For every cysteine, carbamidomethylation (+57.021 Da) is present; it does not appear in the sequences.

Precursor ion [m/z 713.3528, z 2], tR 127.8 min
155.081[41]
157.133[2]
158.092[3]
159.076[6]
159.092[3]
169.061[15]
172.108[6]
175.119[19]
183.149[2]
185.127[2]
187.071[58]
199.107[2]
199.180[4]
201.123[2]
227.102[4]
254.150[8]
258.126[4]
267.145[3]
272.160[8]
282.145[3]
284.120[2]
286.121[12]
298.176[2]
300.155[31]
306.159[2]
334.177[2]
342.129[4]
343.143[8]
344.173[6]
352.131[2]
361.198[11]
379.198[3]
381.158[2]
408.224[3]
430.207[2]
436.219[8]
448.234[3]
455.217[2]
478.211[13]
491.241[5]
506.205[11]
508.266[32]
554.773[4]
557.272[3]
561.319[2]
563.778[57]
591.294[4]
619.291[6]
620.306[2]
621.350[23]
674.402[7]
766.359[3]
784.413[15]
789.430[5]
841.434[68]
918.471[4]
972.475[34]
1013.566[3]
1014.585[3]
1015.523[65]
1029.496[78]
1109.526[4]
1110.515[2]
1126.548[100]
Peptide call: EGLPGMGYIFWR (near certain)
Calculated monoisotopic mass: 1424.6911 Da | Mass error: -0.0 ppm | Intensity explained: 79% | Species: Ruegeria pomeroyi | Observed mass: 1424.691 Da
Peak annotations:
155.081[41] (int. PG)
157.133[2] (?)
158.092[3] (y1-NH3)
159.076[6] (a2)
159.092[3] (imm(W))
169.061[15] (b2-H2O)
172.108[6] (?)
175.119[19] (y1)
183.149[2] (?)
185.127[2] (?)
187.071[58] (b2)
199.107[2] (?)
199.180[4] (?)
201.123[2] (?)
227.102[4] (?)
254.150[8] (?)
258.126[4] (?)
267.145[3] (?)
272.160[8] (a3)
282.145[3] (b3-H2O)
284.120[2] (?)
286.121[12] (int. PGM)
298.176[2] (?)
300.155[31] (b3)
306.159[2] (?)
334.177[2] (int. GYI)
342.129[4] (?)
343.143[8] (int. PGMG)
344.173[6] (y2-NH3)
352.131[2] (int. MGY)
361.198[11] (y2)
379.198[3] (b4-H2O)
381.158[2] (?)
408.224[3] (?)
430.207[2] (?)
436.219[8] (b5-H2O)
448.234[3] (?)
455.217[2] (?)
478.211[13] (?)
491.241[5] (y3-NH3)
506.205[11] (int. PGMGY)
508.266[32] (y3)
554.773[4] (?)
557.272[3] (?)
561.319[2] (?)
563.778[57] (y9 2+)
591.294[4] (?)
619.291[6] (int. PGMGYI)
620.306[2] (?)
621.350[23] (y4)
674.402[7] (?)
766.359[3] (?)
784.413[15] (y5)
789.430[5] (?)
841.434[68] (y6)
918.471[4] (?)
972.475[34] (y7)
1013.566[3] (?)
1014.585[3] (?)
1015.523[65] (?)
1029.496[78] (y8)
1109.526[4] (y9-NH3)
1110.515[2] (?)
1126.548[100] (y9)

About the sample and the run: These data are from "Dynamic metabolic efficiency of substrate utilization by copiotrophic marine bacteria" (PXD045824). The study's record names Alteromonas macleodii and Ruegeria pomeroyi DSS-3. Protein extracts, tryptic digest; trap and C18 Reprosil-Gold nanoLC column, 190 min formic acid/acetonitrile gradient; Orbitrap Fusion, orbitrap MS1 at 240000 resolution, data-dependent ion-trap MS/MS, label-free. Recorded for this sample: strain: DSS-3; material: cells; medium: glucose + acetate. Proteins were proteolysed with trypsin. Note that the instrument was Orbitrap Fusion.